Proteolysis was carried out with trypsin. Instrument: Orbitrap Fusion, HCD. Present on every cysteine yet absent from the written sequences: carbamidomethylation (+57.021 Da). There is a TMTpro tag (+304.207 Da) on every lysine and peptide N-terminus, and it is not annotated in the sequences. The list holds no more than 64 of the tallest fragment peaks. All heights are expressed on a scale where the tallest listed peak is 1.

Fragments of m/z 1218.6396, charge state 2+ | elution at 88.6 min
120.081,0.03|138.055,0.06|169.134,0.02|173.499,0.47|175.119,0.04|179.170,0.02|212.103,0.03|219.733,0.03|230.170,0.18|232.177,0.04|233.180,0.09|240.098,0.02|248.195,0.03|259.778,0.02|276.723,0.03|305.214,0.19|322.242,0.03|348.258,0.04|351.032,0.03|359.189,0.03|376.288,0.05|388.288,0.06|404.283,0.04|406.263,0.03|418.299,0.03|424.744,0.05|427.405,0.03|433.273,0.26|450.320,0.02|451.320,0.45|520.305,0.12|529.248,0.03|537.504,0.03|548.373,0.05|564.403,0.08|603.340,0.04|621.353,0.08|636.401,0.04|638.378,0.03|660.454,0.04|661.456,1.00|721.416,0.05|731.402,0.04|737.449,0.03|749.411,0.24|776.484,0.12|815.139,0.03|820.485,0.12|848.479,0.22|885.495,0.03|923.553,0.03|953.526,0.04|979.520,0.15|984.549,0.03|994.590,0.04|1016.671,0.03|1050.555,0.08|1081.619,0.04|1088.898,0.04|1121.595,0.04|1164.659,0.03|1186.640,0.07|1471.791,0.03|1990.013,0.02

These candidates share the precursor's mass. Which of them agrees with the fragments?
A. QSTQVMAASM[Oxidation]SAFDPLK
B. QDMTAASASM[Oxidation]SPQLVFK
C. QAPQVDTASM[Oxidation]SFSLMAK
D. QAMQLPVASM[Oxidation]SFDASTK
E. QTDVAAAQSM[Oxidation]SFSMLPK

A: QSTQVMAASM[Oxidation]SAFDPLK. The matched b and y ions number 15 for A, 2 for B, 2 for C, 2 for D and 4 for E.

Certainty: secure, 99%
Peak assignments:
451.320 → y1
564.403 → y2
661.456 → y3
776.484 → y4
923.553 → y5
994.590 → y6
1081.619 → y7
433.273 → b1
520.305 → b2
621.353 → b3
749.411 → b4
848.479 → b5
979.520 → b6
1050.555 → b7
1121.595 → b8
1164.659 → y8-64
603.340 → b3-18
731.402 → b4-18
721.416 → a4
820.485 → a5
1186.640 → parent-64^2
120.081 → Imm-F
305.214 → tag ion